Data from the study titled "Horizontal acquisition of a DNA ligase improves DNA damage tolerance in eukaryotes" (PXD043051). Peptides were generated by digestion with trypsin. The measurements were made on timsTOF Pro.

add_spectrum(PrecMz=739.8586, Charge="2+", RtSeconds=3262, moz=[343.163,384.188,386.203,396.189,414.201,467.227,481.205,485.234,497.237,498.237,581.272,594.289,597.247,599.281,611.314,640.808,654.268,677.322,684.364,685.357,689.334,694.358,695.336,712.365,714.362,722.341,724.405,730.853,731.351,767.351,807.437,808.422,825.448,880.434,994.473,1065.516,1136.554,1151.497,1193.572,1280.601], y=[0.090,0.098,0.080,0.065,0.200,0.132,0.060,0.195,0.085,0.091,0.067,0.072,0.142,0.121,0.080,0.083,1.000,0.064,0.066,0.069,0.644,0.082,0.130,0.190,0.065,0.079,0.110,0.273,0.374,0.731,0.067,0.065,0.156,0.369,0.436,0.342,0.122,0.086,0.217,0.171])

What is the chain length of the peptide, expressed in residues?
Residues: 14.

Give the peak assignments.
597.247 (y4), 654.268 (y5 +G), 767.351 (y6 +I), 880.434 (y7 +L), 994.473 (y8 +N), 1065.516 (y9 +A), 1136.554 (y10 +A), 1193.572 (y11 +G), 1280.601 (y12 +S), 640.808 (y12++), 689.334 (y13++ +P), 343.163 (b4), 414.201 (b5 +A), 485.234 (b6 +A), 599.281 (b7 +N), 712.365 (b8 +L), 825.448 (b9 +I), 396.189 (b5-H2O), 467.227 (b6-H2O), 581.272 (b7-H2O), 694.358 (b8-H2O), 695.336 (b8-NH3), 807.437 (b9-H2O), 808.422 (b9-NH3), 386.203 (a5), 684.364 (a8), 730.853 (prec-H2O++), 731.351 (prec-NH3++), 384.188 (int. PSGAA)

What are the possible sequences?
TPSGAANLIGC(cam)FDR
Estimated probability: 99%

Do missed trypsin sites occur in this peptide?
No.

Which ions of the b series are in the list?
b4, b5, b6, b7, b8 and b9.

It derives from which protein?
methylenetetrahydrofolate reductase (NADPH) (EDS130_LOCUS2600, A0A813PW86, Adineta ricciae), residues 82 to 95 (not unique: other genes encoding it, 6).

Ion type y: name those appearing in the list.
y4, y5, y6, y7, y8, y9, y10, y11, y12 and y13.